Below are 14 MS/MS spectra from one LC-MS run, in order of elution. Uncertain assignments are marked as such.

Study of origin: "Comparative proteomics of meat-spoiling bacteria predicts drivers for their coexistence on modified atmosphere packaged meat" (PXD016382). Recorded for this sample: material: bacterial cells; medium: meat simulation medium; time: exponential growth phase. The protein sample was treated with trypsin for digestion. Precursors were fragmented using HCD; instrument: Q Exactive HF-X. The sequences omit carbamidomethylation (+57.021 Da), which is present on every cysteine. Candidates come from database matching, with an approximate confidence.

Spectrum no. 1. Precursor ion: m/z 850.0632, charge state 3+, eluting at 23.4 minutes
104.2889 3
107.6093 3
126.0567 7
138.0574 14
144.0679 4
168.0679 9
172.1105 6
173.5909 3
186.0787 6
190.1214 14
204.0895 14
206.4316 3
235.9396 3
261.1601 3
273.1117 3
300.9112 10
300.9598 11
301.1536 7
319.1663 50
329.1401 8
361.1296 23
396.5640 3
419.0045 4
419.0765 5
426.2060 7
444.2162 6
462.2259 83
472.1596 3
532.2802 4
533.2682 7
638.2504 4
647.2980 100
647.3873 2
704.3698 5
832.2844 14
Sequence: no peptide assigned

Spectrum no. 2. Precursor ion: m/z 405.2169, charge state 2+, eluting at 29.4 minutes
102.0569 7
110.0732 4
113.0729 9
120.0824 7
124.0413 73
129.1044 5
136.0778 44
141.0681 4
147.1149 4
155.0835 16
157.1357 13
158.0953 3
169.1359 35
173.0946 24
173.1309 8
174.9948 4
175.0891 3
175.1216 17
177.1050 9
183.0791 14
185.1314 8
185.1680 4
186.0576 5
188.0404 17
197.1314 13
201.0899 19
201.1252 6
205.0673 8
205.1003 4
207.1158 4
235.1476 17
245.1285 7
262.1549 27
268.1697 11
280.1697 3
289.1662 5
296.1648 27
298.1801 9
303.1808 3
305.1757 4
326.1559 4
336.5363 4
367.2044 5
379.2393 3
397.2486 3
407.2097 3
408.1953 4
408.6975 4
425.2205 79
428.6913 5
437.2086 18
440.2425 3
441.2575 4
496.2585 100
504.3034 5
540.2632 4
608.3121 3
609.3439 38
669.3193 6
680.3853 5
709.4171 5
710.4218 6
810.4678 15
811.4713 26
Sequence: EALAYSR
Reliability: almost certain
Modifications: none
Molecular formula: C35H56N10O12
Error: +14.0 ppm
Intensity explained: 52%
What each peak is:
ion	m/z
y1	175.1216
y2	262.1549
y3	425.2205
y4	496.2585
y5	609.3439
y5²⁺	305.1757
y6	680.3853
b2	201.0899
y1-NH3	158.0953
y2-NH3	245.1285
y3-H2O	407.2097
y3-NH3	408.1953
b2-H2O	183.0791
b3-H2O	296.1648
b4-H2O	367.2044
a1	102.0569
a2	173.0946
internal AL-CO	157.1357
internal AL	185.1314
imm(Y)	136.0778

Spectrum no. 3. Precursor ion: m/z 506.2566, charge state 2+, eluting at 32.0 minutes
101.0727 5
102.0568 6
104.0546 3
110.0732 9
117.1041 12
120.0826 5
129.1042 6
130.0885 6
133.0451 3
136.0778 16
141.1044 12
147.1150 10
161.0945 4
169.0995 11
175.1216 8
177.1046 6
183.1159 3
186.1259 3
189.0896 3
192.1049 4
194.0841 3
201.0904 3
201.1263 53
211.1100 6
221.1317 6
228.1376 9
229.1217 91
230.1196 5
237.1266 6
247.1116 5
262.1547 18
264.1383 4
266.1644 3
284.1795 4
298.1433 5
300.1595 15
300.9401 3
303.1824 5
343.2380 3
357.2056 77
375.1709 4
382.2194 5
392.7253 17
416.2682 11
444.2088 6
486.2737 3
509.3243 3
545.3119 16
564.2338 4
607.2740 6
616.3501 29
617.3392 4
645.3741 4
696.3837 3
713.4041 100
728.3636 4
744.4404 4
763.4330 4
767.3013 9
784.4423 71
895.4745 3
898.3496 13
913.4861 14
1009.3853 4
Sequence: no peptide assigned

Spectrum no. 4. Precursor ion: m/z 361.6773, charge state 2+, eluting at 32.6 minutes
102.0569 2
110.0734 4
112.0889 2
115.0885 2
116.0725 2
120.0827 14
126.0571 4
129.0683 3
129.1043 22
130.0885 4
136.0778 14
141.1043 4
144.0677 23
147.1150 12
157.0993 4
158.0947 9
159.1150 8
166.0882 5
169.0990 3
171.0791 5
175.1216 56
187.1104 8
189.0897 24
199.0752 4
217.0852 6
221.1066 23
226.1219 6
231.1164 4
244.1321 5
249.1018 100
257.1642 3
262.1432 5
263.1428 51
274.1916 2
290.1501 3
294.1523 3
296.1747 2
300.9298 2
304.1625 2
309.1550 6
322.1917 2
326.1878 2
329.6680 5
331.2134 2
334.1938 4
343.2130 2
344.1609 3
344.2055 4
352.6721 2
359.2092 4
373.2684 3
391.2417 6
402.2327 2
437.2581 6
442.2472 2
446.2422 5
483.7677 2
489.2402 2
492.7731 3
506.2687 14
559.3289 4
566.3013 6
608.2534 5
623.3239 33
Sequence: none found

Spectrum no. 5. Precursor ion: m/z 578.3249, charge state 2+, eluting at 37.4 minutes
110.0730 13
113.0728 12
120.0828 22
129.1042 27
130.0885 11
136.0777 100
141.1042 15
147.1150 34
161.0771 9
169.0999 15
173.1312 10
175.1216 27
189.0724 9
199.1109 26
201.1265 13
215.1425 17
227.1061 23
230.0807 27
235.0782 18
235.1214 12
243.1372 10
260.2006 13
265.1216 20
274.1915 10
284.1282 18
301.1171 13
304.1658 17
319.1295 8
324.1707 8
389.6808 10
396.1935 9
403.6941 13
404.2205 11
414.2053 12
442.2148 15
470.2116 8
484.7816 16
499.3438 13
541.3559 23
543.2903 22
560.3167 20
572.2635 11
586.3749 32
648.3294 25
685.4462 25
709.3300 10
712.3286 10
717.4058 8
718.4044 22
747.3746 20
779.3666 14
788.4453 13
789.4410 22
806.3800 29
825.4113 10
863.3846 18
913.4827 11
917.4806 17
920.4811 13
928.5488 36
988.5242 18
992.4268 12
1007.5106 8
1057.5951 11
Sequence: unassigned

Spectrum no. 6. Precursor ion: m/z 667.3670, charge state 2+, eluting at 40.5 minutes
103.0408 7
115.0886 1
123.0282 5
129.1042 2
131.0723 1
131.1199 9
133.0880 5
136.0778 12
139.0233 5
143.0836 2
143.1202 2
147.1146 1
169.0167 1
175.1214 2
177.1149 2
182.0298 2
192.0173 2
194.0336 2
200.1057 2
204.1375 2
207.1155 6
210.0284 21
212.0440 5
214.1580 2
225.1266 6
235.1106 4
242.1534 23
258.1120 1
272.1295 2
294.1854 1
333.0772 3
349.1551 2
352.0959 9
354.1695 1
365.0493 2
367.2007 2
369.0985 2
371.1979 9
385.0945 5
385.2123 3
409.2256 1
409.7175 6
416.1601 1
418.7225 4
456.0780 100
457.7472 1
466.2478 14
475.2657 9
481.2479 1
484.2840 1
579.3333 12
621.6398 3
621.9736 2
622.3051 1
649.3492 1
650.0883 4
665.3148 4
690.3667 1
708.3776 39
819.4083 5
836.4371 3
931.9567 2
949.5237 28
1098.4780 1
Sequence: unassigned

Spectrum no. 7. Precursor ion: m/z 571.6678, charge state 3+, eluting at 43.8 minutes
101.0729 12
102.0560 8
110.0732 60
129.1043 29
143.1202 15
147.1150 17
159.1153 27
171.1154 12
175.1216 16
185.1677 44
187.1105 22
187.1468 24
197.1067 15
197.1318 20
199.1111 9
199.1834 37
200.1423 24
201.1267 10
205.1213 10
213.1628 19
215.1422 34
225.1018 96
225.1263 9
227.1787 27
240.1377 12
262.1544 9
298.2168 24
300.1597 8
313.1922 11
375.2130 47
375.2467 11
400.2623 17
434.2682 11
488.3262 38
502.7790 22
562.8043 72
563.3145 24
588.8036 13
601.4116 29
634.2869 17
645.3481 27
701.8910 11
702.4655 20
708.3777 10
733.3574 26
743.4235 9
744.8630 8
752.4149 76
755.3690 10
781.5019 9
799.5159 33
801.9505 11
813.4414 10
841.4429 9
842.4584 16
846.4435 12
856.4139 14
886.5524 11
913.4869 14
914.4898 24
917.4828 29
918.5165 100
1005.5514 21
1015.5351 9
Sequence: not identified

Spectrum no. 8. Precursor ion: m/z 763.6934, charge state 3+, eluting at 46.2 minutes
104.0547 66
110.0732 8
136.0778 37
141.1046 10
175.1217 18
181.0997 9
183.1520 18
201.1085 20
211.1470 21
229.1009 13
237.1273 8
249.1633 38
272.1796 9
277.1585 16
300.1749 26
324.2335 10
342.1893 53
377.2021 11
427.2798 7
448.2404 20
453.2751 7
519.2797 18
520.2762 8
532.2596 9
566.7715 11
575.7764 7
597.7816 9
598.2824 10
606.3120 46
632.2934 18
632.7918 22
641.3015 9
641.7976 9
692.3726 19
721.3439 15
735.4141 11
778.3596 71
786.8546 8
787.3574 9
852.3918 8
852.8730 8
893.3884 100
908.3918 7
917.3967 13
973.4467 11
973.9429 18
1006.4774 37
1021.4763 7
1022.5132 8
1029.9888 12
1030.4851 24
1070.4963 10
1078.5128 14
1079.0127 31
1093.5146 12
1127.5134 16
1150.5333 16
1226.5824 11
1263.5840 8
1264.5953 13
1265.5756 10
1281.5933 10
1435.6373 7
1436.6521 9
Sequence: no reliable match

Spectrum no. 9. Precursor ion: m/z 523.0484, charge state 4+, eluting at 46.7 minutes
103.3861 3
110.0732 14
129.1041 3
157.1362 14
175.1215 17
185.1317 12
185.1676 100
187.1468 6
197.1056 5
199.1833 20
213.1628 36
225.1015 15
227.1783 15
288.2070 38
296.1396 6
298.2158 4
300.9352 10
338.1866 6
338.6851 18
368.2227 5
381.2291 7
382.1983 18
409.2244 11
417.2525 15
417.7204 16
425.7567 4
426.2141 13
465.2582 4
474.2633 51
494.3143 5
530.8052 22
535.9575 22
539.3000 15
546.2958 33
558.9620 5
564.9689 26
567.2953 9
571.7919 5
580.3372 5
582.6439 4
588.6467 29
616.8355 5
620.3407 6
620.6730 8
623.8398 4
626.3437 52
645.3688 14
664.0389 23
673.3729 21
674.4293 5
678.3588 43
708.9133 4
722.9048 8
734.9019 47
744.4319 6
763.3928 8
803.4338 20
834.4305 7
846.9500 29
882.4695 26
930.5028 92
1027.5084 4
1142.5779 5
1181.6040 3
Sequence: unknown

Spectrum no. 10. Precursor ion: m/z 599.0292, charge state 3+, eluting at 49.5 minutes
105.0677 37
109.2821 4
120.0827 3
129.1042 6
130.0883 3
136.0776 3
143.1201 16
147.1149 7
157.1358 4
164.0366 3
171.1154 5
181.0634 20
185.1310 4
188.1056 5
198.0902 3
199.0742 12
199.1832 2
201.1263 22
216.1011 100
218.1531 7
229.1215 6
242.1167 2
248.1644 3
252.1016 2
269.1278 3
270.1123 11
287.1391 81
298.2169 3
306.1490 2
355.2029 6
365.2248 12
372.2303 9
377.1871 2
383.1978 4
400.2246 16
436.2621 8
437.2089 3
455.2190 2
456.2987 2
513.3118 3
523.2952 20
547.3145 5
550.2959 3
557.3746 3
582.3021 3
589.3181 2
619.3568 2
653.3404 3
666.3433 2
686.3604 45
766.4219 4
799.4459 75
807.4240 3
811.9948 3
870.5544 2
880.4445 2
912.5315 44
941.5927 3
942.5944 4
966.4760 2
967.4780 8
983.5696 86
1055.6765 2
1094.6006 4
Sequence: unidentified

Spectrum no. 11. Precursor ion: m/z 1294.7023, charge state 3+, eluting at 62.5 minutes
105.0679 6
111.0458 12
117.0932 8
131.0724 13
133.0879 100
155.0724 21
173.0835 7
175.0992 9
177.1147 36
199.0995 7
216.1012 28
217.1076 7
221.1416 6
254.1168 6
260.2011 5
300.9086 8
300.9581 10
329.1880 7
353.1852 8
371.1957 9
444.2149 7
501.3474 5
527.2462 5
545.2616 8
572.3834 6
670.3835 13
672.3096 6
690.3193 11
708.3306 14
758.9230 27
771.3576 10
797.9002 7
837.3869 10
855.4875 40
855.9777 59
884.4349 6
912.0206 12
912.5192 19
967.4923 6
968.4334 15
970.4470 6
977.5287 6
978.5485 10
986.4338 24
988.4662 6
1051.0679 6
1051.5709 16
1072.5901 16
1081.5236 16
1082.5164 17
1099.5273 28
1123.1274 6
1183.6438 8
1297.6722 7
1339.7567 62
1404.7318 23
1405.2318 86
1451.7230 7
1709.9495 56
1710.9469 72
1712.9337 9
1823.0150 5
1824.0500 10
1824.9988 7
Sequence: no confident match

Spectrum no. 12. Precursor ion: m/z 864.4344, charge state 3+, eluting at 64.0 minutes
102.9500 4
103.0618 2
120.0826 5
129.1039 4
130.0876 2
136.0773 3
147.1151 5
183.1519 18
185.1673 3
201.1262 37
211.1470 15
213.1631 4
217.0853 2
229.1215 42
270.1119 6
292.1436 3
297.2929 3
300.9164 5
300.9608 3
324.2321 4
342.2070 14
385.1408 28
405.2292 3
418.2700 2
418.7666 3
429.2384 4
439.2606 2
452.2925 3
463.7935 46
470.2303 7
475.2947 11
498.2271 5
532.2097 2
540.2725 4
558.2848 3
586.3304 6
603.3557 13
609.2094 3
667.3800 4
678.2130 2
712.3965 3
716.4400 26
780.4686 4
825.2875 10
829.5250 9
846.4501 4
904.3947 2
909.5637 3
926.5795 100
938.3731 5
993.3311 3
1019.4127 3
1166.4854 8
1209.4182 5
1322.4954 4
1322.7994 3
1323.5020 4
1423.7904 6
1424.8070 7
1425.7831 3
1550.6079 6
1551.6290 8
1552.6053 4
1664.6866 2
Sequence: no peptide assigned

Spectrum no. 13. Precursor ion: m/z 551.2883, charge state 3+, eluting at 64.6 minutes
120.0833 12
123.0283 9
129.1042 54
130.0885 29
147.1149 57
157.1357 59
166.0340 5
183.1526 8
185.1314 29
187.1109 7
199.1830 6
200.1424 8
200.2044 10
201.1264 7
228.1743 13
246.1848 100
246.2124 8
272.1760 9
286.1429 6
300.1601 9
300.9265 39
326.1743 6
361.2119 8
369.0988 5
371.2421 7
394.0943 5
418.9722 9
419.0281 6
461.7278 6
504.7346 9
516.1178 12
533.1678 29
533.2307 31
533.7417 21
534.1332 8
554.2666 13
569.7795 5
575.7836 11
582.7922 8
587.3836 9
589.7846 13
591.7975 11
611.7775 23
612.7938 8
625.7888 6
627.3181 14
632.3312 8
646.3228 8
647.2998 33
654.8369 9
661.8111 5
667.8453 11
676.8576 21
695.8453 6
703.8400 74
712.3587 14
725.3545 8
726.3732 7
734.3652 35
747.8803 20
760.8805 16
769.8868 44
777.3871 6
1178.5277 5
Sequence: not identified

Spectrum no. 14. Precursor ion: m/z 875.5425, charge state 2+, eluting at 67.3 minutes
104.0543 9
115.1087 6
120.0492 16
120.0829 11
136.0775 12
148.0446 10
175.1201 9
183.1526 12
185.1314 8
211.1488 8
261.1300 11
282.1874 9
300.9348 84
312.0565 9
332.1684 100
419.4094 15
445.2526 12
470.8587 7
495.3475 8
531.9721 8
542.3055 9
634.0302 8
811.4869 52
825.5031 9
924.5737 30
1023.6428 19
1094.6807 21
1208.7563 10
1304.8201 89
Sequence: unassigned